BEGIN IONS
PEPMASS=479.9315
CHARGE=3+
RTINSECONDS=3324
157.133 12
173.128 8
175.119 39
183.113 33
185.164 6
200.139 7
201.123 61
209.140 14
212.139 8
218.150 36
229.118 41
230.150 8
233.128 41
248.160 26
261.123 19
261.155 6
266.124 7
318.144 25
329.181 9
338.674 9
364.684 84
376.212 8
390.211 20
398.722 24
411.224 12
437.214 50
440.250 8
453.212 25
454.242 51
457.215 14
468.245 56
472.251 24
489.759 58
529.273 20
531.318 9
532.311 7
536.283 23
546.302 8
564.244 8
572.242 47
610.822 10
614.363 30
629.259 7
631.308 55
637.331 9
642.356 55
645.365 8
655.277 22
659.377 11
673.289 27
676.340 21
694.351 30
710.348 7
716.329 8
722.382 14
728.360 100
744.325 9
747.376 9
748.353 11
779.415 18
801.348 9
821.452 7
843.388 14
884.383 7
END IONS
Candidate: RLSDGLHQAIEAK
Estimated probability: 99%
Modified residues: none; Elemental formula: C61H104N20O20; Calculated mass: 1436.7736 Da; Precursor error: -0.6 ppm; Bond coverage: 8 of 12; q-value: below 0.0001; Protein's organism: Ruegeria pomeroyi; Precursor neutral mass: 1436.773 Da
Annotated peaks: y2-H2O 200.14, y2-NH3 201.12, y2 218.15, y3-H2O 329.18, b7²⁺ 390.21, y7²⁺ 398.72, b8²⁺ 454.24, b4 472.25, b9²⁺ 489.76, b5 529.27, y5 531.32, b10²⁺ 546.30, b11²⁺ 610.82, a6 614.36, b12-H2O²⁺ 637.33, b6 642.36, y6 659.38, b7 779.42
Another precursor seems to contribute: NRADDTAGTVFDR/3 at m/z 479.89, with y1 175.12, y3 437.21, b4 457.22, y4 536.28, b5 572.24, b6 673.29, y6 694.35, b7 744.33, b8 801.35

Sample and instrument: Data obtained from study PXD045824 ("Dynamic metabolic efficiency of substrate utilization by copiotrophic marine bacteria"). The study covers Alteromonas macleodii and Ruegeria pomeroyi DSS-3. Sample details: strain: DSS-3; material: cells; medium: acetate. Digestion: trypsin. The data come from Orbitrap Fusion.